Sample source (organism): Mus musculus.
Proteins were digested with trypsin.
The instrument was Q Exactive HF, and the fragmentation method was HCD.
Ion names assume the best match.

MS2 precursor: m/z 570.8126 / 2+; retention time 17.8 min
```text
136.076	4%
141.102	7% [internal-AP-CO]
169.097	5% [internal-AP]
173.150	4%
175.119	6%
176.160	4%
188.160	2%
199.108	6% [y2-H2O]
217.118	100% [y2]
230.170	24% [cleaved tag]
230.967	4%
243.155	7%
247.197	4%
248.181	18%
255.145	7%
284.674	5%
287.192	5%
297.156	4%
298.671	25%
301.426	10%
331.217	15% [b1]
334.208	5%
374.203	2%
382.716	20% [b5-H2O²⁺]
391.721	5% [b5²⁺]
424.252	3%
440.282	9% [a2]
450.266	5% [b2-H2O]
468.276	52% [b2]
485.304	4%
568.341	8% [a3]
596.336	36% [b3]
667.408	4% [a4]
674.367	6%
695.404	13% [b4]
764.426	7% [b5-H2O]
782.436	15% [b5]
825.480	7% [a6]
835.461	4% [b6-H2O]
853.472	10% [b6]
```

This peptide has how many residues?
Residue count: 9.

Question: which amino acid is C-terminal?
Threonine (T).

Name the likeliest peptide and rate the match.
* (+229.16)-THQVSAAPT	very high, 99%